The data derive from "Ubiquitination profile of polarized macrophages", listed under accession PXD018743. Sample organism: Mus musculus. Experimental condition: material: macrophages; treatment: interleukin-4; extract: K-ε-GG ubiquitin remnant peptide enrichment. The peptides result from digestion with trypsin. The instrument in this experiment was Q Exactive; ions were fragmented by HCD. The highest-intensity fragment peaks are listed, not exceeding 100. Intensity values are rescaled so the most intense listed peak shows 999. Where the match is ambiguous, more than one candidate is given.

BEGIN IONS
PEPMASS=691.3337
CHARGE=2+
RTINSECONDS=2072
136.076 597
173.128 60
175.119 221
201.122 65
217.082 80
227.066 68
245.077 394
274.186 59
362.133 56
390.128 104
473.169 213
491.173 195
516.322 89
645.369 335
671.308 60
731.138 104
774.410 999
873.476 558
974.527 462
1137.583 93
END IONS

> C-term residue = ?
R (arginine).

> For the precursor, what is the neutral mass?
The neutral mass is 1380.653 Da, from (m/z − 1.00728) × 2.

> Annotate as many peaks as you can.
- y1 +R, 175.119
- y2 +V, 274.186
- y3 +K[GG], 516.322
- y4 +E, 645.369
- y5 +E, 774.410
- y6 +V, 873.476
- y7 +T, 974.527
- y8 +Y, 1137.583
- b2 +ED, 245.077
- b2-H2O, 227.066
- b3-H2O, 390.128
- b4-H2O, 491.173
- a2, 217.082
- int TV-CO, 173.128
- int TV, 201.122
- Y immonium, 136.076

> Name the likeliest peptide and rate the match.
EDYTVEEK[GG]VR
ID confidence: 0.99
Other possibilities: none

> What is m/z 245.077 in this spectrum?
The peak at m/z 245.077 is the ion b2, which here means the first 2 residues (ED), charge 1+.

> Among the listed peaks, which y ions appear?
y1, y2, y3, y4, y5, y6, y7 and y8.

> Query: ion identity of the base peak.
m/z 774.410 corresponds to y5, i.e. the last 5 residues (EEKVR), charge 1+.

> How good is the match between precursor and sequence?
The m/z should be 691.3333 in theory, so the error is +0.5 ppm.